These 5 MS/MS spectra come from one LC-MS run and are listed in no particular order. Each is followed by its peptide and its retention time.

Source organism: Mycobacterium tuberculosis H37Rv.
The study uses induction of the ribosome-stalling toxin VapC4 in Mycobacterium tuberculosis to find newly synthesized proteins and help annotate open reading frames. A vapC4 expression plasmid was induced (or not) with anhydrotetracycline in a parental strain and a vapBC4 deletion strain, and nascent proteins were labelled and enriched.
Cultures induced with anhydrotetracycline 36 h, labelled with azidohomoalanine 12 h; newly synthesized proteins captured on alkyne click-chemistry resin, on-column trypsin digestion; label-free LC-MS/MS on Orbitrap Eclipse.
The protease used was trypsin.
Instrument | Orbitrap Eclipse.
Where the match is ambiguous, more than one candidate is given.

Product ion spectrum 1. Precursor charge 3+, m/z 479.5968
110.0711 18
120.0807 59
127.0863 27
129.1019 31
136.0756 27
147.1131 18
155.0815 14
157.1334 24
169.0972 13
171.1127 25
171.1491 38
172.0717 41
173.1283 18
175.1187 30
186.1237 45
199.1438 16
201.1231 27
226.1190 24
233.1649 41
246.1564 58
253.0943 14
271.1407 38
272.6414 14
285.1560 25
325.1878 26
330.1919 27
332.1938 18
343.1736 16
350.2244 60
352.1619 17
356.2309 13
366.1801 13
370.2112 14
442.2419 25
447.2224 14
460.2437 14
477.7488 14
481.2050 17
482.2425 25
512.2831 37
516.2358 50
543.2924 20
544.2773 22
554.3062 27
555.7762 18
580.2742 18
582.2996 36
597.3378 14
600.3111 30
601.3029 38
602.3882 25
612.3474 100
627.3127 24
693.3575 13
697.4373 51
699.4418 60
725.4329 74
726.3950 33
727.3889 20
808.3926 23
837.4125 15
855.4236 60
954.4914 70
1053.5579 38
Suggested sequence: LGNVVVEVDHLDK [99%]
Identified fragments: 147.1131: y1, 512.2831: y4, 627.3127: y5, 855.4236: y7, 954.4914: y8, 477.7488: y8^2, 1053.5579: y9, 171.1127: b2, 285.1560: b3, 129.1019: y1-H2O, 837.4125: y7-H2O, 110.0711: immonium H
tR = 86.5 min

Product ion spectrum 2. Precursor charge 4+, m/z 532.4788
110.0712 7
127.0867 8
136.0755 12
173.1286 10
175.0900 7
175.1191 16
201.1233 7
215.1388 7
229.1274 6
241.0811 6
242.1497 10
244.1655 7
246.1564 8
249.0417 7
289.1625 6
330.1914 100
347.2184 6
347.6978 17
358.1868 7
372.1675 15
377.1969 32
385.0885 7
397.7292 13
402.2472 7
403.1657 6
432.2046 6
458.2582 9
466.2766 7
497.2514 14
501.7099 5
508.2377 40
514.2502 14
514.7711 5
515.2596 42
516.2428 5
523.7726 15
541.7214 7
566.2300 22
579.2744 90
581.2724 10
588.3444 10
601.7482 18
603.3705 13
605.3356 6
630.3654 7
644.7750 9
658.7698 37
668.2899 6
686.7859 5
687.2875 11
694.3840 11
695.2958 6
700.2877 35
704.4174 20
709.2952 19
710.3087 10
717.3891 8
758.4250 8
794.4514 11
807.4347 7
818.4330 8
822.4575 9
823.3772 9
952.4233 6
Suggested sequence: AYHAM[Oxidation]SSTHEANTMAMMAR [99%]
Identified fragments: 175.1191: y1, 246.1564: y2, 377.1969: y3, 508.2377: y4, 579.2744: y5, 710.3087: y6, 372.1675: b3, 501.7099: b9^2, 566.2300: b10^2, 601.7482: b11^2, 658.7698: b12^2, 709.2952: b13^2, 229.1274: y2-NH3, 700.2877: b13-H2O^2, 110.0712: immonium H, 136.0755: immonium Y
tR = 48.2 min

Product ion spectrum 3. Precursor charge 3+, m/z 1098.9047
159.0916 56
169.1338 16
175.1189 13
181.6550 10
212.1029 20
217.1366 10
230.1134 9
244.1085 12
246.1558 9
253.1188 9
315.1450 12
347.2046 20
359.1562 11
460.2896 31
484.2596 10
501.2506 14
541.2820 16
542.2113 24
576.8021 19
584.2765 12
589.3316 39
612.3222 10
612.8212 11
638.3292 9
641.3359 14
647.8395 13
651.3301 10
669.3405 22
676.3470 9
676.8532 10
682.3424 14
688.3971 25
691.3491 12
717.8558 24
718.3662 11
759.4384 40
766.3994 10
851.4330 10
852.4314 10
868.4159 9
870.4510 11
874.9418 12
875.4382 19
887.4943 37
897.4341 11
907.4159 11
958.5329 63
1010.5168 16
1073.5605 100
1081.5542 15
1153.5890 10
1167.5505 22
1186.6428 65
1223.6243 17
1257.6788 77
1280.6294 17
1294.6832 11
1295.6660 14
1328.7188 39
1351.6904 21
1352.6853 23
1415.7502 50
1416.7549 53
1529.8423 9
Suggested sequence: LMAGAGPAPMLAAAAGWQTLSAALDAQAVELTAR [99%]
Identified fragments: 175.1189: y1, 246.1558: y2, 347.2046: y3, 460.2896: y4, 589.3316: y5, 688.3971: y6, 759.4384: y7, 887.4943: y8, 958.5329: y9, 1073.5605: y10, 1186.6428: y11, 1257.6788: y12, 1328.7188: y13, 1415.7502: y14, 501.2506: b6, 669.3405: b8, 766.3994: b9, 897.4341: b10, 1010.5168: b11, 1081.5542: b12, 1223.6243: b14, 1351.6904: b16, 651.3301: b8-H2O, 217.1366: a2, 212.1029: QT-H2O internal, 230.1134: QT internal, 244.1085: GW internal, 315.1450: WQ internal, 484.2596: PMLAA internal, 159.0916: immonium W, 1352.6853: b16 M+1, 1416.7549: y14 M+1
tR = 129.4 min

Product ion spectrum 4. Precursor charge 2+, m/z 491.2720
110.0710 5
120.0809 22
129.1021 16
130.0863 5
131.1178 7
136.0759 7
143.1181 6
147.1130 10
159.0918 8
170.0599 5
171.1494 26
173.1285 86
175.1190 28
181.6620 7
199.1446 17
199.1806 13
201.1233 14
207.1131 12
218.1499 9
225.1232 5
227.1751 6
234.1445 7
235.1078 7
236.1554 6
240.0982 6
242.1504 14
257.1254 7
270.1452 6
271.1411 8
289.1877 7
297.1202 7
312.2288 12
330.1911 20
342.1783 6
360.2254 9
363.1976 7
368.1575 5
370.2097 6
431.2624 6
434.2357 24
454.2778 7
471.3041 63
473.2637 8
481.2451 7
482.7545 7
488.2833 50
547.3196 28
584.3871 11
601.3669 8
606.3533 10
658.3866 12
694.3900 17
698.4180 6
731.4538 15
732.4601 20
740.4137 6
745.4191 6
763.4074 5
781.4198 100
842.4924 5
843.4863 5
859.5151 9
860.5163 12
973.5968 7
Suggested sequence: SISFLASTR [99%]
Identified fragments: 175.1190: y1, 363.1976: y3, 434.2357: y4, 547.3196: y5, 694.3900: y6, 781.4198: y7, 201.1233: b2, 763.4074: y7-H2O, 270.1452: b3-H2O, 173.1285: a2, 482.7545: precursor-NH3^2, 120.0809: immonium F
Looks chimeric with: VVLITGGSSGIGAAAAK, charge 3, m/z 491.29; its peaks: 147.1130: y1, 199.1446: b2, 218.1499: y2, 289.1877: y3, 312.2288: b3, 360.2254: y4, 431.2624: y5, 488.2833: y6, 601.3669: y7, 658.3866: y8, 745.4191: y9
tR = 70.0 min

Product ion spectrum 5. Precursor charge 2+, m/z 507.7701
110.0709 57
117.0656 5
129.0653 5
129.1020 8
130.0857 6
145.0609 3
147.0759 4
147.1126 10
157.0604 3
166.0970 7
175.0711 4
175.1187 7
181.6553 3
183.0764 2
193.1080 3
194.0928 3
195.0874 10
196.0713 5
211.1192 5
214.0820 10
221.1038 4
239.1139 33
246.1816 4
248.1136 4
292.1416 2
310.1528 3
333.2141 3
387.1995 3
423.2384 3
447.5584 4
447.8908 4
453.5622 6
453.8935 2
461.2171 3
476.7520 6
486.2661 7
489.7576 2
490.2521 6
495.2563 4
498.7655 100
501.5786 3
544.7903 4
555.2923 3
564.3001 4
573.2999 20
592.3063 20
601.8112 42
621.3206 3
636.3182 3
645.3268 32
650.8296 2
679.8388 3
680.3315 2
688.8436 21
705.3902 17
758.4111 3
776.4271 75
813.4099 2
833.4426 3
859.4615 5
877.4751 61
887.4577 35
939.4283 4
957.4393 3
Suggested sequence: HTAISTTQR [99%]
Identified fragments: 175.1187: y1, 592.3063: y5, 705.3902: y6, 776.4271: y7, 877.4751: y8, 239.1139: b2, 310.1528: b3, 423.2384: b4, 387.1995: y3-NH3, 758.4111: y7-H2O, 859.4615: y8-H2O, 221.1038: b2-H2O, 292.1416: b3-H2O, 211.1192: a2, 498.7655: precursor-H2O^2, 110.0709: immonium H
tR = 20.1 min